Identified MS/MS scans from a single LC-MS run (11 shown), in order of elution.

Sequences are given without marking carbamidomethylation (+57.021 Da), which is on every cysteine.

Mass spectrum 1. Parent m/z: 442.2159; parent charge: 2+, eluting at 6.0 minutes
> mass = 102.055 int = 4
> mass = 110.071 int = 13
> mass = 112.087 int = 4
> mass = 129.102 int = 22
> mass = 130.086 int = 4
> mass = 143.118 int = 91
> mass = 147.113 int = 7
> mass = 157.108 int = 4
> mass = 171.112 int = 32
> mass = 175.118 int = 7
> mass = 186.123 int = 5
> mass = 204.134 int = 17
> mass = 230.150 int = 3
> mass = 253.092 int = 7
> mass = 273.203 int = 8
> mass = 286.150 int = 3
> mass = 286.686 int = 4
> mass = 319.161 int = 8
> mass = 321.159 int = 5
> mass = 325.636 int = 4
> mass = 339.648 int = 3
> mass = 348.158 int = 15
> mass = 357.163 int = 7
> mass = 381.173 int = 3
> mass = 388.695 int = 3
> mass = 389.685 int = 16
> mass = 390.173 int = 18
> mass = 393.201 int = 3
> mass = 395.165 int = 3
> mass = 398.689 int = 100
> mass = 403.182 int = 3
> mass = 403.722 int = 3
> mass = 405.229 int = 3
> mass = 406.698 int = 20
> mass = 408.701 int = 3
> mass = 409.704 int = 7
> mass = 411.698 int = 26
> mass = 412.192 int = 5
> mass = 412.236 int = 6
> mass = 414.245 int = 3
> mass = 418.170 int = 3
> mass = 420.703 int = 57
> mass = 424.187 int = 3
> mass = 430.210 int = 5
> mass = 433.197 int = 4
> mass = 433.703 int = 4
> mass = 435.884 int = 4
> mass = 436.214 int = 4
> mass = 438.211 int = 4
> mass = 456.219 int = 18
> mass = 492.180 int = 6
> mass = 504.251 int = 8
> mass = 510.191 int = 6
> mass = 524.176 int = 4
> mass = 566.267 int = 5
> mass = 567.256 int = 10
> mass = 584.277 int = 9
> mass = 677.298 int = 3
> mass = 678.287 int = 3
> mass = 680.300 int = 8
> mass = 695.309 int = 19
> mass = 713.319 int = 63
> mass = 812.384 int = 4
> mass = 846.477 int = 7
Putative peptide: AVEQHN[+0.9840]GK
Reliability: 0.99
Alternative assignments: -
Formula: C36H58N12O14
Matched intensity: 53%
Explained peaks: 102.06: immonium E; 110.07: immonium H; 129.10: y1-H2O+; 130.09: y1-NH3+; 143.12: a2+; 147.11: y1+; 171.11: b2+; 186.12: y2-H2O+; 204.13: y2+; 253.09: int HN[+0.9840]; 319.16: y3+; 348.16: y6-H2O++; 357.16: y6++; 395.17: int EQH; 406.70: y7++; 433.70: parent-NH3++; 438.21: y4-H2O+; 456.22: y4+; 510.19: int EQHN[+0.9840]; 567.26: y5-NH3+; 584.28: y5+; 680.30: b6+; 695.31: y6-H2O+; 713.32: y6+; 812.38: y7+

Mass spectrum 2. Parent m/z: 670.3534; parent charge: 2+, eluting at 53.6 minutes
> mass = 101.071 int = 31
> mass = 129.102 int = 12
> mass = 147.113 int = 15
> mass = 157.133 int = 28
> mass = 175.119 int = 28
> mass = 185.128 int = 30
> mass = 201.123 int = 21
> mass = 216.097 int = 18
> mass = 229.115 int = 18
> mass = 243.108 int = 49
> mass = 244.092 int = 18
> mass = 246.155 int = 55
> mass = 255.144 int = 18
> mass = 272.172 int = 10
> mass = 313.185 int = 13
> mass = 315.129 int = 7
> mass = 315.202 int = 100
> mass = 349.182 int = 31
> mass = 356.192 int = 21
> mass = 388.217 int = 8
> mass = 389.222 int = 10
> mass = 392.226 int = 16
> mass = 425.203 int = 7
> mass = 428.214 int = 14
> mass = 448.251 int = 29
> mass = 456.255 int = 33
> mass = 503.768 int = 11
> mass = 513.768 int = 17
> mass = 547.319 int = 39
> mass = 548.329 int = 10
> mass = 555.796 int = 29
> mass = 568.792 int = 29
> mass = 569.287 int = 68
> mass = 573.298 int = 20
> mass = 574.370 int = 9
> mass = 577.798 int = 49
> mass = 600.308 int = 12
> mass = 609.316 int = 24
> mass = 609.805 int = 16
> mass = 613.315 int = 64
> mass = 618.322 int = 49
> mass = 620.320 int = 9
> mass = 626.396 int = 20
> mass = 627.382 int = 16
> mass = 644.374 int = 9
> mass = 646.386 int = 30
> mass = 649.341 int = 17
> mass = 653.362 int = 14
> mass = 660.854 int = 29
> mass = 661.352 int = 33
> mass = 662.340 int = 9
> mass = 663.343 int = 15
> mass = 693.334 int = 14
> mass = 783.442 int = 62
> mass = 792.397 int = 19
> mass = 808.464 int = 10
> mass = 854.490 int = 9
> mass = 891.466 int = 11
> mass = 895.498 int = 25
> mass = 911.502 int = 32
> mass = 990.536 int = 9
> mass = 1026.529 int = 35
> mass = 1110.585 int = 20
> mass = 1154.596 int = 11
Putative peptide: LAQDGAHVVVSSR via the M+1 peak
Reliability: 0.90
Alternative assignments: -
Formula: C56H95N19O19
Matched intensity: 55%
Explained peaks: 101.07: immonium Q; 157.13: a2+; 175.12: y1+; 185.13: b2+; 216.10: int QD-CO; 244.09: int QD; 313.19: b3+; 315.13: int AQD; 349.18: y3+; 392.23: y7++; 428.21: b4+; 448.25: y4+; 456.26: y9++; 513.77: y10++; 547.32: y5+; 568.79: y11-H2O++; 569.29: y11-NH3++; 577.80: y11++; 613.32: y12++; 646.39: y6+; 660.85: parent-H2O++; 661.35: parent-NH3++; 693.33: b7+; 783.44: y7+; 792.40: b8+; 854.49: y8+; 891.47: b9+; 911.50: y9+; 990.54: b10+; 1026.53: y10+; 1154.60: y11+

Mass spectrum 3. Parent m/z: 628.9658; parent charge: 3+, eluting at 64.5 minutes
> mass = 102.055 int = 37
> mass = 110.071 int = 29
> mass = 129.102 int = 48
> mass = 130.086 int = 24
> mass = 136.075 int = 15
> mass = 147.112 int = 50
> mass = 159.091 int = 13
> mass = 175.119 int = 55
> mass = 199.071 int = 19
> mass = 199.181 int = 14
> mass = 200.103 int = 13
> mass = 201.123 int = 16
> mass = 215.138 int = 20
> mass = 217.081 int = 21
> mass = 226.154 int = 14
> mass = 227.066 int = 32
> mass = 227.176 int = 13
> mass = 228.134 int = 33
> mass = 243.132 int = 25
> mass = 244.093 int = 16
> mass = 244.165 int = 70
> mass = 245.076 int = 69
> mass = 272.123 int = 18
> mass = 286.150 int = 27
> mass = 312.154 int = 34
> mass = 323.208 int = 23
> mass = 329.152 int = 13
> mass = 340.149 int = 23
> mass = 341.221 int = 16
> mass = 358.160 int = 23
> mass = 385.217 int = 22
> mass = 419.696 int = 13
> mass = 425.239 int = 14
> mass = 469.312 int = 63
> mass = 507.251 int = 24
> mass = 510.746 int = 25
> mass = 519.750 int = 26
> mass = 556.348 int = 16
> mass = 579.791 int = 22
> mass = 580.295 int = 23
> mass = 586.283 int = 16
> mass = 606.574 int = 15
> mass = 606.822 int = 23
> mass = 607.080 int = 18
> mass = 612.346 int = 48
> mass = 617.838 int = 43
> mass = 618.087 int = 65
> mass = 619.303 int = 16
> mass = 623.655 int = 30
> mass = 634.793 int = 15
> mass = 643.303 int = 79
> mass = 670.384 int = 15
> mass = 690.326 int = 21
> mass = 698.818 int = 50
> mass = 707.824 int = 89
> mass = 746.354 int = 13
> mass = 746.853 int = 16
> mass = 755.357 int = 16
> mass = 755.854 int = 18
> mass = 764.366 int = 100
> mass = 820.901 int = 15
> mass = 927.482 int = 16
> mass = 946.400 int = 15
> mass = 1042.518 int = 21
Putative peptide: EDILENEDEQNSPPKK
Reliability: 0.98
Alternative assignments: -
Formula: C78H125N21O33
Matched intensity: 53%
Explained peaks: 102.06: a1+; 129.10: y1-H2O+; 130.09: y1-NH3+; 147.11: y1+; 199.18: int IL-CO; 215.14: int LE-CO; 217.08: a2+; 226.15: int PK; 227.07: b2-H2O+; 227.18: int IL; 243.13: int LE; 244.09: int EN; 245.08: b2+; 323.21: int PPK; 340.15: b3-H2O+; 358.16: b3+; 469.31: y4+; 556.35: y5+; 586.28: y10++; 634.79: y11-NH3++; 643.30: y11++; 670.38: y6+; 698.82: y12-H2O++; 707.82: y12++; 755.36: y13-H2O++; 755.85: y13-NH3++; 764.37: y13++; 820.90: y14++; 927.48: y8+; 1042.52: y9+

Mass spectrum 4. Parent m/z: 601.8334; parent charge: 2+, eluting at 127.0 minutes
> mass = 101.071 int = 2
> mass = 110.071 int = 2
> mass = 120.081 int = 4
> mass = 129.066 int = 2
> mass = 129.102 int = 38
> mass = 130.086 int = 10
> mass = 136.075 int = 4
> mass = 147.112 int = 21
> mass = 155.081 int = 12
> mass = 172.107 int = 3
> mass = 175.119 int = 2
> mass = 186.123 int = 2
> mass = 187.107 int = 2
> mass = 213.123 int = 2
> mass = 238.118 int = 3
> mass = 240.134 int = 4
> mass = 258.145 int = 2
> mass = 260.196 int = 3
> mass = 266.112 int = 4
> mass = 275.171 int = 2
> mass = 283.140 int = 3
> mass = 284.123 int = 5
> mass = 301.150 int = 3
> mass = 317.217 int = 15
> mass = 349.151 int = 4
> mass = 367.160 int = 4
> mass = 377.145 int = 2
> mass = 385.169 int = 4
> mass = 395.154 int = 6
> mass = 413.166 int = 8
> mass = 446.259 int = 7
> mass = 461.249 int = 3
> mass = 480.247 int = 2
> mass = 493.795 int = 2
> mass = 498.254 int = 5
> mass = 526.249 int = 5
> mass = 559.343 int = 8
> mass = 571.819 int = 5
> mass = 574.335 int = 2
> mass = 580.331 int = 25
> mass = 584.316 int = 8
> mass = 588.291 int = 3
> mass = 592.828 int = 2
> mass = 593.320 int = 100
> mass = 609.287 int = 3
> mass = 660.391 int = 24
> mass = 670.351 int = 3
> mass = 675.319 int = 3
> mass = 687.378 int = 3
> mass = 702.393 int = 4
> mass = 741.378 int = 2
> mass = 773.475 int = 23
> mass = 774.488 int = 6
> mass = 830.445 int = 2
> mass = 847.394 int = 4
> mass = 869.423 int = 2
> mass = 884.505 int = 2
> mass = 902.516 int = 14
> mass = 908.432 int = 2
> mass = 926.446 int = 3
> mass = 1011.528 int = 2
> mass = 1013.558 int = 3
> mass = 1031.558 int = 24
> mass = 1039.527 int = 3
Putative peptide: [+43.0058]-KEELTLEGIK
Reliability: 0.99
Alternative assignments: -
Formula: C52H91N13O19
Matched intensity: 67%
Explained peaks: 129.10: y1-H2O+; 130.09: y1-NH3+; 147.11: y1+; 172.11: b1+; 260.20: y2+; 283.14: b2-H2O+; 284.12: b2-NH3+; 301.15: b2+; 317.22: y3+; 413.17: b3-NH3+; 446.26: y4+; 526.25: b4-NH3+; 559.34: y5+; 592.83: parent-H2O++; 593.32: parent-NH3++; 660.39: y6+; 773.48: y7+; 869.42: b7-NH3+; 884.51: y8-H2O+; 902.52: y8+; 926.45: b8-NH3+; 1031.56: y9+; 1039.53: b9-NH3+

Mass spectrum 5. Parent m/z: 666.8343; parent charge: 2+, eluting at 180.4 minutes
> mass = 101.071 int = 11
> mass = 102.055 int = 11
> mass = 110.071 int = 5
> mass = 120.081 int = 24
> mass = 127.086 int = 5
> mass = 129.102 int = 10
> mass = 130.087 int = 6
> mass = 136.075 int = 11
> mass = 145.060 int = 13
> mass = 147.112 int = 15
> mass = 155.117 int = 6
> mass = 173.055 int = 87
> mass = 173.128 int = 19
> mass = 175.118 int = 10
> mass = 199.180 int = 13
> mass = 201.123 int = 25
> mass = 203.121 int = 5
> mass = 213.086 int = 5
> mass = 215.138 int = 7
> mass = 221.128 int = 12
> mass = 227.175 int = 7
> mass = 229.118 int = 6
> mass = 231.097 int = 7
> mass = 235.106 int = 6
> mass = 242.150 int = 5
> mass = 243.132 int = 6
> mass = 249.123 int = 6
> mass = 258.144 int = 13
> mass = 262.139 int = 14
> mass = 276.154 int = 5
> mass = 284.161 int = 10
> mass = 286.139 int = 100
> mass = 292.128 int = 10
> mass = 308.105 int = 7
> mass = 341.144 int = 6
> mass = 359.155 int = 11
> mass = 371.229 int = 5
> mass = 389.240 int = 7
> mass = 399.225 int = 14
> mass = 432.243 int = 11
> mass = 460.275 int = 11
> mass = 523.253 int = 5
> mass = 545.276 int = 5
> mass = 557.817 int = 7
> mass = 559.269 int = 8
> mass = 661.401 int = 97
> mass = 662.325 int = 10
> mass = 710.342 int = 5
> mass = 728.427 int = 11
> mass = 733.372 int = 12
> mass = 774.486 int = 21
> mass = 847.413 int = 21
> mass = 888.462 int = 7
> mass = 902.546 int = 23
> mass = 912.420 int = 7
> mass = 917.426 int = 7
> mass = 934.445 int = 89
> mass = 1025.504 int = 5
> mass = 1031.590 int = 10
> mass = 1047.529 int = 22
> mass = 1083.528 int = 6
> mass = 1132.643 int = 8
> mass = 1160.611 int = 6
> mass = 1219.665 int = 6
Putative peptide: [+43.0058]-ELISNASDALEK
Reliability: 0.99
Alternative assignments: -
Formula: C55H93N15O23
Matched intensity: 55%
Explained peaks: 102.06: immonium E; 129.10: y1-H2O+; 130.09: y1-NH3+; 145.06: a1+; 147.11: y1+; 173.06: b1+; 173.13: int IS-CO; 199.18: int LI-CO; 201.12: int IS; 215.14: int LE-CO; 227.18: int LI; 243.13: int LE; 258.14: a2+; 276.15: y2+; 286.14: b2+; 371.23: a3+; 389.24: y3+; 399.23: b3+; 460.28: y4+; 733.37: y7+; 847.41: y8+; 917.43: y9-NH3+; 934.45: y9+; 1047.53: y10+; 1160.61: y11+

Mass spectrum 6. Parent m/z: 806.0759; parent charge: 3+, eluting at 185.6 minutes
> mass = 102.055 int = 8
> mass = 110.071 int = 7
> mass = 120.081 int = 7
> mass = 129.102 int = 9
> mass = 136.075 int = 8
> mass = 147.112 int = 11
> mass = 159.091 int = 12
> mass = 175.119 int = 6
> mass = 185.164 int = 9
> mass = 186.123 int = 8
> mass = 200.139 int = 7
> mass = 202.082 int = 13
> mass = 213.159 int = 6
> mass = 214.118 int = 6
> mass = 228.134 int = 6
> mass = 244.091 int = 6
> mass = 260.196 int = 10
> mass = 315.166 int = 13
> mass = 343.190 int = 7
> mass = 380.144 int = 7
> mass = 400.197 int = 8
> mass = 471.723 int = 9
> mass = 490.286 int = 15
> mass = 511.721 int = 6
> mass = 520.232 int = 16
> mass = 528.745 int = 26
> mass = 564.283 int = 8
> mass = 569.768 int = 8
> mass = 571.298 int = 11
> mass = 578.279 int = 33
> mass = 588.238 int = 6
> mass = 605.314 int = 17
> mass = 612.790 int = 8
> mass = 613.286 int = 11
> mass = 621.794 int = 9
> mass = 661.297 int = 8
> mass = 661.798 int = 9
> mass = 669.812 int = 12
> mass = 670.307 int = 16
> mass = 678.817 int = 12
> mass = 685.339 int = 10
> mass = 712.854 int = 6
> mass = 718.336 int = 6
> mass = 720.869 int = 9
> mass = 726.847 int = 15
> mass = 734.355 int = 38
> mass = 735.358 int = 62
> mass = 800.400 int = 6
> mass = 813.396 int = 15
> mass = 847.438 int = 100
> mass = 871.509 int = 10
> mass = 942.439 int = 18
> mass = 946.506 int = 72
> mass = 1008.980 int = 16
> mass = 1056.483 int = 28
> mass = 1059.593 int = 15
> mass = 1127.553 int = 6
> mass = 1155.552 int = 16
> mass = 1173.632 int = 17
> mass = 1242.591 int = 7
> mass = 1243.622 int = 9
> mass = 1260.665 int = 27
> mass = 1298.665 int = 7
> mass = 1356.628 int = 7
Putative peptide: WRVENQENVSNLVIEDTELK via the M+1 peak
Reliability: 0.90
Alternative assignments: -
Formula: C104H167N29O37
Matched intensity: 84%
Explained peaks: 102.06: immonium E; 129.10: y1-H2O+; 147.11: y1+; 159.09: immonium W; 185.16: int LV-CO; 186.12: int NV-CO; 200.14: int NL-CO; 202.08: int SN; 213.16: int LV; 214.12: int NV; 228.13: int NL; 244.09: int EN; 260.20: y2+; 315.17: int SNL; 343.19: b2+; 471.72: b7++; 490.29: y4+; 520.23: b8-NH3++; 528.75: b8++; 569.77: b9-NH3++; 571.30: b4+; 578.28: b9++; 605.31: y5+; 612.79: b10-H2O++; 613.29: b10-NH3++; 621.79: b10++; 669.81: b11-H2O++; 670.31: b11-NH3++; 678.82: b11++; 685.34: b5+; 726.85: b12-NH3++; 734.36: y6+; 735.36: b12++; 813.40: b6+; 847.44: y7+; 942.44: b7+; 946.51: y8+; 1056.48: b8+; 1059.59: y9+; 1127.55: a9+; 1155.55: b9+; 1173.63: y10+; 1242.59: b10+; 1260.67: y11+; 1356.63: b11+

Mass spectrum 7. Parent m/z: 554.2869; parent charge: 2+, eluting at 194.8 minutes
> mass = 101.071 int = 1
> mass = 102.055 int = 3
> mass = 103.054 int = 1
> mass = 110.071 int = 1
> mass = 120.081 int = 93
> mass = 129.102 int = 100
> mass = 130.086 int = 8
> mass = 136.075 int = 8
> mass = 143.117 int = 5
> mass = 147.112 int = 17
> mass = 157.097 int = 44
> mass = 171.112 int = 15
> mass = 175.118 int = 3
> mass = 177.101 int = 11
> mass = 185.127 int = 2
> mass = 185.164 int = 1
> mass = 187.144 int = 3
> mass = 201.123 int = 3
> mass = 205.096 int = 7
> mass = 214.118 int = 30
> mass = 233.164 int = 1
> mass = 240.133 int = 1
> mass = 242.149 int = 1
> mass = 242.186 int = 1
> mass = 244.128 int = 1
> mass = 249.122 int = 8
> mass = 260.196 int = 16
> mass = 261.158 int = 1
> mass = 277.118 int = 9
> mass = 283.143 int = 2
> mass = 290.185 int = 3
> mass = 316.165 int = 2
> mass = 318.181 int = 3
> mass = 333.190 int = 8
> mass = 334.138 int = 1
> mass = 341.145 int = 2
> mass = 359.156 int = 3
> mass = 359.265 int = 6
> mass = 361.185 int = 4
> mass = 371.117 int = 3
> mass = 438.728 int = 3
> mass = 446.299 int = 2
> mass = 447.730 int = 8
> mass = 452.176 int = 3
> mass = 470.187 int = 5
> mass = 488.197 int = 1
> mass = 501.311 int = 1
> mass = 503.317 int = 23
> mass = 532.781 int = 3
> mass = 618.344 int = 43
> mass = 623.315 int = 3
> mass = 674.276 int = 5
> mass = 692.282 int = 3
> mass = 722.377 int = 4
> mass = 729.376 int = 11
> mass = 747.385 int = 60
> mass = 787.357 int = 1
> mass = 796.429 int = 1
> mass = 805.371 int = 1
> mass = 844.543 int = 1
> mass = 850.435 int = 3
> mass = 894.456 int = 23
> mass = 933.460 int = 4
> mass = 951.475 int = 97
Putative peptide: [+43.0058]-LGFEDGSVLK
Reliability: 0.99
Alternative assignments: -
Formula: C49H78N12O17
Matched intensity: 87%
Explained peaks: 102.06: immonium E; 120.08: immonium F; 129.10: a1+; 130.09: y1-NH3+; 147.11: y1+; 157.10: b1+; 177.10: int GF-CO; 205.10: int GF; 214.12: b2+; 242.19: y2-H2O+; 244.13: int GSV; 249.12: int FE-CO; 260.20: y2+; 277.12: int FE; 333.19: a3+; 334.14: int GFE; 359.16: int DGSV; 359.27: y3+; 361.19: b3+; 438.73: y8-H2O++; 446.30: y4+; 447.73: y8++; 503.32: y5+; 618.34: y6+; 729.38: y7-H2O+; 747.39: y7+; 894.46: y8+; 933.46: y9-H2O+; 951.48: y9+

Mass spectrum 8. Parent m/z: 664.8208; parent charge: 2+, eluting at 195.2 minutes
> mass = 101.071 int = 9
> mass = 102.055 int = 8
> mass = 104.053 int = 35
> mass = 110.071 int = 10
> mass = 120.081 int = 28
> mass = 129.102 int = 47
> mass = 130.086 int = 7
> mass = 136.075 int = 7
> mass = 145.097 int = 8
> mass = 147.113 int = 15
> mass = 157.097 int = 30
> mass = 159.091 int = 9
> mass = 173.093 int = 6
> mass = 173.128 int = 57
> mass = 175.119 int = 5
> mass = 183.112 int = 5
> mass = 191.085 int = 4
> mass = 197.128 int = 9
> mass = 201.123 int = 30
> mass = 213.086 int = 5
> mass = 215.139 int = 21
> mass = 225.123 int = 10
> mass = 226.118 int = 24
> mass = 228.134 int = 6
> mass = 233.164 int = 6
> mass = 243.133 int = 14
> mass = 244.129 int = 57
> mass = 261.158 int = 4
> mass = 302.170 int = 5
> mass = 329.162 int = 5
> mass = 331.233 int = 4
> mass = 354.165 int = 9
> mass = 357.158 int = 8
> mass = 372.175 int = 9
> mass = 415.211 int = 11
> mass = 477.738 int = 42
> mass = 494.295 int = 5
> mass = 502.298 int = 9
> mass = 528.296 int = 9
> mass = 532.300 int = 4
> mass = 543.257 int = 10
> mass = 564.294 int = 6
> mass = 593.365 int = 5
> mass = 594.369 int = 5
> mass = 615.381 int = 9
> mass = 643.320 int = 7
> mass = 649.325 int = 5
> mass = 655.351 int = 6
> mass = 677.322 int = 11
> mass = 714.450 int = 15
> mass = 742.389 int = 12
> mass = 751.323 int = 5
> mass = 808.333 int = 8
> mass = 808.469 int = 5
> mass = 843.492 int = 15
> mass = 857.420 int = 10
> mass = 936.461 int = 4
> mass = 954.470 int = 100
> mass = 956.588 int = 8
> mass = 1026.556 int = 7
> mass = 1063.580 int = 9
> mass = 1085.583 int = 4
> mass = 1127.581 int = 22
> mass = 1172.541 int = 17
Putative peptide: [+43.0058]-ISMPDVDLHMK
Reliability: 0.99
Alternative assignments: -
Formula: C56H93N15O18S2
Matched intensity: 52%
Explained peaks: 104.05: immonium M; 110.07: immonium H; 129.10: a1+; 130.09: y1-NH3+; 147.11: y1+; 157.10: b1+; 213.09: int PD; 226.12: b2-H2O+; 244.13: b2+; 357.16: b3-H2O+; 415.21: y3+; 477.74: y8++; 528.30: y4+; 543.26: y9++; 643.32: y5+; 677.32: int PDVDLH; 742.39: y6+; 857.42: y7+; 936.46: y8-H2O+; 954.47: y8+; 1172.54: y10+

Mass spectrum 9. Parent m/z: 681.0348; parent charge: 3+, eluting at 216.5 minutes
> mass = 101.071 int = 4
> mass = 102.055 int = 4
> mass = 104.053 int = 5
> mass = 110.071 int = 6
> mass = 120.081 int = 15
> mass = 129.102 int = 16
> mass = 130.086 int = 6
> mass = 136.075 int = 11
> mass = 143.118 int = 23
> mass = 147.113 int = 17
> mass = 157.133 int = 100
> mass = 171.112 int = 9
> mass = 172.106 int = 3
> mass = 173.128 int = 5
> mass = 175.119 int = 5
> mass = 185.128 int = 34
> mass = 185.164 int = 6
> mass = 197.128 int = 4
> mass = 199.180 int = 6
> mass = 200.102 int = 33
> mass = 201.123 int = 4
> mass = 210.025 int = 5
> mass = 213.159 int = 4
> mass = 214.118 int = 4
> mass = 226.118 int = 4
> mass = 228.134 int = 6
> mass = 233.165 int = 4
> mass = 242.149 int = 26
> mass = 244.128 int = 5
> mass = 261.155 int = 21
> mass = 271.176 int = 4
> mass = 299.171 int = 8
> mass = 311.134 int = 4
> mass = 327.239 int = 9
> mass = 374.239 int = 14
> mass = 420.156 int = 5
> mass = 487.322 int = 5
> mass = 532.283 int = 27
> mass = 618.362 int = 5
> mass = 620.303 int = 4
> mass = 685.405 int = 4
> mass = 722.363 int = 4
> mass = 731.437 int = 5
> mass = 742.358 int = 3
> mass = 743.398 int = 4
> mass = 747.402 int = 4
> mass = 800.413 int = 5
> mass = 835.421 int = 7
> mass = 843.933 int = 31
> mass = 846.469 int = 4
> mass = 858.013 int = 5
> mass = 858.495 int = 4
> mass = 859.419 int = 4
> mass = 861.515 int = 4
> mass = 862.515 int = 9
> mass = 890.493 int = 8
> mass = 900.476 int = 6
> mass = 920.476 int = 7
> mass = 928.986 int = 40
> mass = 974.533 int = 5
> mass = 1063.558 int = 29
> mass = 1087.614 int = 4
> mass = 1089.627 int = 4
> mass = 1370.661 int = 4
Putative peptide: AIGISNFNHLQVEMILNK
Reliability: 0.99
Alternative assignments: -
Formula: C91H149N25O26S
Matched intensity: 66%
Explained peaks: 101.07: immonium Q; 102.06: immonium E; 104.05: immonium M; 110.07: immonium H; 120.08: immonium F; 129.10: y1-H2O+; 130.09: y1-NH3+; 143.12: int IG-CO; 147.11: y1+; 157.13: a2+; 171.11: int IG; 173.13: int IS-CO; 185.13: b2+; 201.12: int IS; 228.13: int QV; 242.15: b3+; 244.13: y2-NH3+; 261.16: y2+; 374.24: y3+; 487.32: y4+; 618.36: y5+; 743.40: y12++; 747.40: y6+; 800.41: y13++; 835.42: y14-NH3++; 843.93: y14++; 846.47: y7+; 900.48: y15++; 920.48: y16-NH3++; 928.99: y16++; 974.53: y8+; 1087.61: y9+

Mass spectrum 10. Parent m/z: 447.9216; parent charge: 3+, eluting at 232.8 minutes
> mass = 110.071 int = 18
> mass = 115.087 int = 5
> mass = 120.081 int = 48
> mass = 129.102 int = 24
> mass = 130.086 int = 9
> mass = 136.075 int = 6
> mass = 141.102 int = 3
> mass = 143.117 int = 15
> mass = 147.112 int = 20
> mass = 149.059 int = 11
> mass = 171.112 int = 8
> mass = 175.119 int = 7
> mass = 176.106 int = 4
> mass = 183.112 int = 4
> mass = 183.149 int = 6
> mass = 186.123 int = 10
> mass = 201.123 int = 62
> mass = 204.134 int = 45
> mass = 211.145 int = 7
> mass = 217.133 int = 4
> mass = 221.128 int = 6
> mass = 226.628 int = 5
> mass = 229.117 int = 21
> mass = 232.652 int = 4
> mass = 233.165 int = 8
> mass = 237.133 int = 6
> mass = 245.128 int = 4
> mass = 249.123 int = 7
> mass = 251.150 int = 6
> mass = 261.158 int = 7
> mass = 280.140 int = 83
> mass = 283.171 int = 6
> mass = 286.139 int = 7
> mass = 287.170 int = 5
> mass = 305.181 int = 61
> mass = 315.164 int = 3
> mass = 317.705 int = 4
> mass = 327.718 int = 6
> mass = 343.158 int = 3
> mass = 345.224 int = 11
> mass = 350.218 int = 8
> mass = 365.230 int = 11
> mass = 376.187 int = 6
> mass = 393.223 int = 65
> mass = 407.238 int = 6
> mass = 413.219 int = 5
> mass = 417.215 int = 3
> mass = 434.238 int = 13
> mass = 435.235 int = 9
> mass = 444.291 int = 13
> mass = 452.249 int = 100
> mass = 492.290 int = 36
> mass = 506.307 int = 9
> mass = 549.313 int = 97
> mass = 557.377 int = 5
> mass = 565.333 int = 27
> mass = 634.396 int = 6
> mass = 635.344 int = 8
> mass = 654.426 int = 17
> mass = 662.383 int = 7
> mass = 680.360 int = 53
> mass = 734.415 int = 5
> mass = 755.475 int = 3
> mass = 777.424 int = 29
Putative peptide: [+43.0058]-VHLVGIDIFTGK
Reliability: 0.99
Alternative assignments: -
Formula: C62H100N16O17
Matched intensity: 83%
Explained peaks: 110.07: immonium H; 115.09: a1+; 120.08: immonium F; 129.10: y1-H2O+; 130.09: y1-NH3+; 143.12: int GI-CO; 147.11: y1+; 171.11: int GI; 186.12: y2-H2O+; 201.12: int ID-CO; 204.13: y2+; 221.13: int FT-CO; 226.63: y4++; 229.12: int ID; 233.17: int IF-CO; 249.12: int FT; 251.15: int HL; 261.16: int IF; 280.14: b2+; 283.17: y5++; 286.14: int GID; 287.17: y3-H2O+; 305.18: y3+; 350.22: int HLV; 365.23: a3+; 376.19: int DIF; 393.22: b3+; 407.24: int HLVG; 434.24: y4-H2O+; 452.25: y4+; 492.29: b4+; 549.31: b5+; 565.33: y5+; 680.36: y6+; 777.42: b7+

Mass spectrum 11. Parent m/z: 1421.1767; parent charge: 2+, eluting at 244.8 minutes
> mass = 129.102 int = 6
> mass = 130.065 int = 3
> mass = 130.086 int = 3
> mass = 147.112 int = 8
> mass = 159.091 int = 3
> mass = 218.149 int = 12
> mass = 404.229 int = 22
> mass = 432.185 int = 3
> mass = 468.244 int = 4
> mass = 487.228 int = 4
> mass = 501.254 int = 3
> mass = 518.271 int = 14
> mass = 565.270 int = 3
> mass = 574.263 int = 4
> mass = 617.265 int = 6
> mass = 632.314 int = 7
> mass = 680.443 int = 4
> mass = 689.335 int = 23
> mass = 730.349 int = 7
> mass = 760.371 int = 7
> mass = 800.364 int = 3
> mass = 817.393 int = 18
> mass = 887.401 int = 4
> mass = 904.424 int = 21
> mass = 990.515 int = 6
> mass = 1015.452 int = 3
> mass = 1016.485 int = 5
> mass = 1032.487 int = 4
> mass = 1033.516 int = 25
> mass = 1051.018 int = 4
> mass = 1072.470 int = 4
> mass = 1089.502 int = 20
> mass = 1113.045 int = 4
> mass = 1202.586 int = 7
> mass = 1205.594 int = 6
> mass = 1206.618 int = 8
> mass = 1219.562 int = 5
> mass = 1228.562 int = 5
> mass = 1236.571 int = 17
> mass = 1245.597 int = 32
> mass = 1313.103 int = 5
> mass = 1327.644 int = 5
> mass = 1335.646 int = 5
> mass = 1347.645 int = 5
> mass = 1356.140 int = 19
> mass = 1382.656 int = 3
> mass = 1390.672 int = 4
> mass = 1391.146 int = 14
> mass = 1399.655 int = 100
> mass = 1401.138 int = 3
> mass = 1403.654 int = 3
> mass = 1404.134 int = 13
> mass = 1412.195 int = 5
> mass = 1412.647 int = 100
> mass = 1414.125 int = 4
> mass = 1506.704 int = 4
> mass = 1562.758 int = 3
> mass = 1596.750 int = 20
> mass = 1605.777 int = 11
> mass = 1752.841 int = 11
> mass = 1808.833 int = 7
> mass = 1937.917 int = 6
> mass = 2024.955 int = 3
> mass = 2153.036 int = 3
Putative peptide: [+43.0058]-SGPFGQIFRPDNFVFGQSGAGNNWAK
Reliability: 0.99
Alternative assignments: -
Formula: C129H181N37O37
Matched intensity: 53%
Explained peaks: 129.10: y1-H2O+; 130.09: y1-NH3+; 147.11: y1+; 159.09: immonium W; 218.15: y2+; 404.23: y3+; 432.19: b4+; 518.27: y4+; 617.27: b6+; 632.31: y5+; 689.34: y6+; 730.35: b7+; 760.37: y7+; 800.36: y8-NH3+; 817.39: y8+; 887.40: y9-NH3+; 904.42: y9+; 1015.45: y10-NH3+; 1016.49: b9-NH3+; 1032.49: y10+; 1033.52: b9+; 1072.47: y11-NH3+; 1089.50: y11+; 1113.05: y20++; 1205.59: y22++; 1219.56: b23++; 1228.56: b11-NH3+; 1236.57: y12+; 1245.60: b11+; 1327.64: y24++; 1335.65: y13+; 1347.65: y25-NH3++; 1506.70: b13+; 1596.75: y15+; 1605.78: b14+; 1752.84: b15+; 1808.83: y17+; 1937.92: b17+; 2024.96: b18+

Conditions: Organism: Homo sapiens. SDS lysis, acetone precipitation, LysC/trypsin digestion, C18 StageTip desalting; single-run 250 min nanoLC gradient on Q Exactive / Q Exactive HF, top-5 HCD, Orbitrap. Conditions of this sample: material: cell line; strain: 59M. The protease used was trypsin. Ion dissociation was performed by HCD.